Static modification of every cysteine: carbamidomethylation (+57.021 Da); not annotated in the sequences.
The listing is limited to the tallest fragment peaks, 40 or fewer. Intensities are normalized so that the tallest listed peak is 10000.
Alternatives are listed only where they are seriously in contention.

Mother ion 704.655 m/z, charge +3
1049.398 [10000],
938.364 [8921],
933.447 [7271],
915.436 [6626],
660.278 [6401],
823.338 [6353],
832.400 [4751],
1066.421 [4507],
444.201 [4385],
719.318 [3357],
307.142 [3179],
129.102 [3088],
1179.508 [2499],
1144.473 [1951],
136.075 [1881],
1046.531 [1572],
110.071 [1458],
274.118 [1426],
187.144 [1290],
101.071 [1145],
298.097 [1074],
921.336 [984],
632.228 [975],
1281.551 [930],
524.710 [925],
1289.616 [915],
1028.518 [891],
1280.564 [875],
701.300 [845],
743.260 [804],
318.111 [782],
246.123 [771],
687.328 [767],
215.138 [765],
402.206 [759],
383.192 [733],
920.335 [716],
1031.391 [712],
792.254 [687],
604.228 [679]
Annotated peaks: Imm-Q at 101.071, Imm-H at 110.071, y1-H2O at 129.102, Imm-Y at 136.075, internal-LT-CO at 187.144, internal-LT at 215.138, internal-SW-CO at 246.123, internal-SW at 274.118, internal-HC at 298.097, y2 at 307.142, internal-MEG at 318.111, y3 at 444.201, y8-H2O²⁺ at 524.710, y5 at 660.278, b6-H2O at 701.300, b6 at 719.318, y6 at 823.338, b7 at 832.400, b8-H2O at 915.436, y7-NH3 at 921.336, b8 at 933.447, y7 at 938.364, b9-H2O at 1028.518, b9 at 1046.531, y8-NH3 at 1049.398, y8 at 1066.421, y9 at 1179.508, y10 at 1280.564, b11 at 1289.616
Suggested sequence: KSWMEGLTLQDYSEHCK
Posterior probability: 99%
Formula: C91H138N24O30S2 | Theoretical neutral mass: 2110.9452 Da | Matched intensity: 90% | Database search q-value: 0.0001 | Observed mass: 2110.943 Da

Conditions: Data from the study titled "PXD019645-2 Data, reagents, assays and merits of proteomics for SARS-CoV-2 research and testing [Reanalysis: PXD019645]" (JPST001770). The digestion used trypsin. MS instrument: Orbitrap Fusion Lumos.